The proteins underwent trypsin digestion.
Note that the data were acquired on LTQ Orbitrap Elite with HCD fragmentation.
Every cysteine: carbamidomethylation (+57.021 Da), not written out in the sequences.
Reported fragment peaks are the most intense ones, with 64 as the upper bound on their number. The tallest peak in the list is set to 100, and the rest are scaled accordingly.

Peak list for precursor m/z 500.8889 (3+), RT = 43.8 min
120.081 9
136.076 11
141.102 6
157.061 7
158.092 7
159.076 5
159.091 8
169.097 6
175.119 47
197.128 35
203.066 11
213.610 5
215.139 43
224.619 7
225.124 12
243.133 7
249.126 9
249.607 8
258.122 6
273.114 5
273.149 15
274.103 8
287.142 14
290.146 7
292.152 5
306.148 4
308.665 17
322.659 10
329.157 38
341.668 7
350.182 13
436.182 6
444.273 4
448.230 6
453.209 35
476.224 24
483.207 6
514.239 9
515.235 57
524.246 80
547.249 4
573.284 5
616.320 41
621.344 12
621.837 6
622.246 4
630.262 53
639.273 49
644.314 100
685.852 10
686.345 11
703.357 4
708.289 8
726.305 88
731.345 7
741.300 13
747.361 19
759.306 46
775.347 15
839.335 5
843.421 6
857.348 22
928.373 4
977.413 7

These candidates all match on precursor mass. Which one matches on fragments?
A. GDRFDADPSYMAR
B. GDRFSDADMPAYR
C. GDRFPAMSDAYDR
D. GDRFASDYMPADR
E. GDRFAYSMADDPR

Option C.

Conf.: confident
Peak labels: 120.081 immonium F, 136.076 immonium Y, 141.102 int. PA-CO, 158.092 y1-NH3, 169.097 int. PA, 175.119 y1, 203.066 int. SD, 274.103 int. SDA, 287.142 b5^2+, 290.146 y2, 322.659 b6^2+, 329.157 b3, 436.182 y3-NH3, 448.230 a4, 453.209 y3, 476.224 b4, 524.246 y4, 616.320 a6, 622.246 y5-NH3, 639.273 y5, 644.314 b6, 708.289 y6-H2O, 726.305 y6, 747.361 a7, 775.347 b7, 839.335 y7-H2O, 857.348 y7, 928.373 y8, 977.413 b9